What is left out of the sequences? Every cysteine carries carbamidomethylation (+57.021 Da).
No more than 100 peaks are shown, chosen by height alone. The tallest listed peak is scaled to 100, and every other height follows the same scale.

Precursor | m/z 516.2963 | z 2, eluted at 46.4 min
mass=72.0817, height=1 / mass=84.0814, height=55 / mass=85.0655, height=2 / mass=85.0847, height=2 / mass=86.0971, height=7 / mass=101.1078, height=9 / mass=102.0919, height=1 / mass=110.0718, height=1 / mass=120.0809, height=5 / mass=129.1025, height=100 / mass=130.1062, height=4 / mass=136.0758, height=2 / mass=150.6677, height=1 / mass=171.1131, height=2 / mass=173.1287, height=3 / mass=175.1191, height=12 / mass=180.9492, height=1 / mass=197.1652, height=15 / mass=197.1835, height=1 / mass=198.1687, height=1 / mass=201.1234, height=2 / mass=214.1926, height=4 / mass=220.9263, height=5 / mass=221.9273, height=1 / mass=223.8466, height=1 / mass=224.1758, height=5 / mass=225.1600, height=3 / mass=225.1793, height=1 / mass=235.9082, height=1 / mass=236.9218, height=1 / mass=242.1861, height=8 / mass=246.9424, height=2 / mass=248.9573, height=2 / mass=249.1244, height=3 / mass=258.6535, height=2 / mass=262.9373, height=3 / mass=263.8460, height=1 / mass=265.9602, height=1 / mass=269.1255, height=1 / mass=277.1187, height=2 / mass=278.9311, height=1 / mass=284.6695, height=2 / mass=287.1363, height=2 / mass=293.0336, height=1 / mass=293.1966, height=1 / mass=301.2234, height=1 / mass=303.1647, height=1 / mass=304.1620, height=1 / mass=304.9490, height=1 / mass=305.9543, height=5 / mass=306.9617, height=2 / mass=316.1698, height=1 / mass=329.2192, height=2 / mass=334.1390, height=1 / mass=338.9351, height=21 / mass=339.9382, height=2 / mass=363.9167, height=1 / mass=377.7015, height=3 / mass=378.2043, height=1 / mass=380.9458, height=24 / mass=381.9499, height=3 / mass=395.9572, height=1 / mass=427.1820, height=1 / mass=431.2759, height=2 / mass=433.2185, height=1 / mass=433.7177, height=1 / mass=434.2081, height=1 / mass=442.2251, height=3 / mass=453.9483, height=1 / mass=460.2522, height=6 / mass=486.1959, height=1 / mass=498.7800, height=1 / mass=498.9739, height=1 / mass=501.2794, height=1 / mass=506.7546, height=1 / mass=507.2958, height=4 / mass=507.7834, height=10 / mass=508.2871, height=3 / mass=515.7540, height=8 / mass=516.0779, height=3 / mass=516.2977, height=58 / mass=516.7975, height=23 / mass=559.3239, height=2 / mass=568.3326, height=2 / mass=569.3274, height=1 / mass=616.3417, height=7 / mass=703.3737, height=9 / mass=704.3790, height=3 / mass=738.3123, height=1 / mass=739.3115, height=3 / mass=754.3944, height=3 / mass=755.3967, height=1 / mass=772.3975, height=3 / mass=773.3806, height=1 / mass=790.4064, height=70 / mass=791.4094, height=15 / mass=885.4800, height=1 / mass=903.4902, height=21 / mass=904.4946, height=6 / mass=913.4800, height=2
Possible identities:
  KISSGVGVER | 99%
Modifications: none
Formula: C43H78N14O15
Monoisotopic mass: 1030.5771 Da
Error: +0.9 ppm
Matched intensity: 56%
Bonds covered: 8 of 9
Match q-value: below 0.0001
Protein: Large ribosomal subunit protein bL19 (rplS, P66082)
Position in protein: 65-74
Precursor neutral mass: 1030.578 Da
Order not fixed by the main ion series: G7-V8
Labelled peaks: y1 (175.1191); y2 (304.1620); y4 (460.2522); y5 (559.3239); y6 (616.3417); y7 (703.3737); y8 (790.4064); y9 (903.4902); b2 (242.1861); b3 (329.2192); y2-NH3 (287.1363); y8-H2O (772.3975); y8-NH3 (773.3806); y9-H2O (885.4800); b2-H2O (224.1758); b2-NH3 (225.1600); a1 (101.1078); a2 (214.1926); a3 (301.2234); precursor-H2O 2+ (507.2958); precursor-NH3 2+ (507.7834); precursor 2+ (516.2977); imm V (72.0817); imm K-NH3 (84.0814); imm L/I (86.0971); imm K-NH3 M+1 (85.0847); b2-H2O M+1 (225.1793); precursor-NH3 2+ M+1 (508.2871); precursor 2+ M+1 (516.7975); y7 M+1 (704.3790); y8 M+1 (791.4094); y9 M+1 (904.4946)

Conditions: Taxon: Staphylococcus aureus. Sample conditions: material: cytoplasmic proteins; method: label-free nanoLC-MS/MS. Protease: trypsin.